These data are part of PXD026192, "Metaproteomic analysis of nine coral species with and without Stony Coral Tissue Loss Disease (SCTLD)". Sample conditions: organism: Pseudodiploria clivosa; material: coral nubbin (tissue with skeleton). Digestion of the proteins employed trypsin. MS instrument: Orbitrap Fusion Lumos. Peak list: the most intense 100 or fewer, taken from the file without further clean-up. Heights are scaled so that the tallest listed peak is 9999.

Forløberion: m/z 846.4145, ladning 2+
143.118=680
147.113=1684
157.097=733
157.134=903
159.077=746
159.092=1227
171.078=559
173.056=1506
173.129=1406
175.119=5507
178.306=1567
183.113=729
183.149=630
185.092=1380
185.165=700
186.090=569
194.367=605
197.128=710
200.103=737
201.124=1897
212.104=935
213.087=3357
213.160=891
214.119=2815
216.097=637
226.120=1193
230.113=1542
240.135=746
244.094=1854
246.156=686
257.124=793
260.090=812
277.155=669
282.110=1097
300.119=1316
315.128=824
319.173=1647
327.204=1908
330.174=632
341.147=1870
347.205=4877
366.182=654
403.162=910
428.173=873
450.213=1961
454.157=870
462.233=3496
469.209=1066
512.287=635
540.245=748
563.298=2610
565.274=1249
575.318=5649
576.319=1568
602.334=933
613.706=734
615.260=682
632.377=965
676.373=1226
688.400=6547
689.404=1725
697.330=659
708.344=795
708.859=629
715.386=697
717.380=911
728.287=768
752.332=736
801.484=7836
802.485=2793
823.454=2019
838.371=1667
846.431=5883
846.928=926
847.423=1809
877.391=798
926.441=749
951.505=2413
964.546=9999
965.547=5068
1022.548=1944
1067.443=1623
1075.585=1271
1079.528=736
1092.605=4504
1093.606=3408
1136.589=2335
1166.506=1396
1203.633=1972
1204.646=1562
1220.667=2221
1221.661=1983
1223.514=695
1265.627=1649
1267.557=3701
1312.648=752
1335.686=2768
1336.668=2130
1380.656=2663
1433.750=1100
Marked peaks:
- 157.10: internal SP-CO
- 173.06: b2
- 175.12: y1
- 185.09: internal SP
- 213.09: internal PD
- 216.10: internal DQ-CO
- 244.09: internal DQ
- 246.16: y2
- 257.12: internal QQ
- 260.09: b3
- 277.16: internal YL
- 282.11: internal DSP-H2O
- 300.12: internal DSP
- 330.17: y3-NH3
- 341.15: internal PDQ
- 347.21: y3
- 454.16: b5-H2O
- 462.23: y4
- 469.21: internal PDQQ
- 575.32: y5
- 576.32: y5 isotope
- 688.40: y6
- 689.40: y6 isotope
- 728.29: b7
- 801.48: y7
- 802.49: y7 isotope
- 964.55: y8
- 965.55: y8 isotope
- 1075.59: y9-NH3
- 1092.61: y9
- 1093.61: y9 isotope
- 1203.63: y10-NH3
- 1204.65: y10-NH3 isotope
- 1220.67: y10
- 1221.66: y10 isotope
- 1335.69: y11
Best candidate: GDSPDQQYLILN[+0.9840]TAR, 0.99
Chemical formula: C72H114N20O27; Bonds covered: 13 of 14; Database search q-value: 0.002; Observed mass: 1690.814 Da; Order not shown by the fragments: G1-D2